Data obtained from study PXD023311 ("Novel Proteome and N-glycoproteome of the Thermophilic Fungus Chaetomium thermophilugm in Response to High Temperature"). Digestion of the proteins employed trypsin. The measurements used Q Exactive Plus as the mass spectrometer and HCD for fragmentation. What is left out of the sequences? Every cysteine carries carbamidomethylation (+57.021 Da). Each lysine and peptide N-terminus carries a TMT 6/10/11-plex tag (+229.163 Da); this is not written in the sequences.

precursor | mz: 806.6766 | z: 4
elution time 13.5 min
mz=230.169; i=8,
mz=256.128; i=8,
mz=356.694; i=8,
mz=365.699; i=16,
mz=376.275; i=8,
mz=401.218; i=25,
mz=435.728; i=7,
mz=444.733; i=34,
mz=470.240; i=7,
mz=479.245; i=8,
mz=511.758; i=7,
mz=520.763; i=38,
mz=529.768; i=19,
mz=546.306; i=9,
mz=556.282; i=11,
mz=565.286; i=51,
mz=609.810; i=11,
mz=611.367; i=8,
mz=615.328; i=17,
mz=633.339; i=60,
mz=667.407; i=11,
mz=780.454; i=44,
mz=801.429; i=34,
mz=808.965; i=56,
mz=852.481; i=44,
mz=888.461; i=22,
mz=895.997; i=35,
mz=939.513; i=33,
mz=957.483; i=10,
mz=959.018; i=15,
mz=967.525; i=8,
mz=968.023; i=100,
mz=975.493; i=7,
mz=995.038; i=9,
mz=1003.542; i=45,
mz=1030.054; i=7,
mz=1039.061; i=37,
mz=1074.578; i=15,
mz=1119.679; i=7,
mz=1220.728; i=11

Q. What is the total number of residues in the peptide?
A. Residue count: 27.

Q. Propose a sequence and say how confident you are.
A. ASASSPASSTAAAGSSSGPELTEEQKK
Match confidence: 99%

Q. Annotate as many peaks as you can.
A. whole tag = 230.169; internal SPA = 256.128; y1 = 376.275; b4 = 546.306; b5-H2O = 615.328; b5 = 633.339; y7++ = 667.407; y9++ = 780.454; b7 = 801.429; y10++ = 808.965; y11++ = 852.481; b8 = 888.461; y12++ = 895.997; y13++ = 939.513; b9-H2O = 957.483; y14-H2O++ = 959.018; y14++ = 968.023; b9 = 975.493; y15-NH3++ = 995.038; y15++ = 1003.542; y16-H2O++ = 1030.054; y16++ = 1039.061; y17++ = 1074.578; y5 = 1119.679; y6 = 1220.728

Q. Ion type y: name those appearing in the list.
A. y1, y5, y6, y7, y9, y10, y11, y12, y13, y14, y15, y16 and y17.

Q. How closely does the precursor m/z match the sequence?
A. From the calculated m/z, 806.6779, an error of -1.6 ppm follows.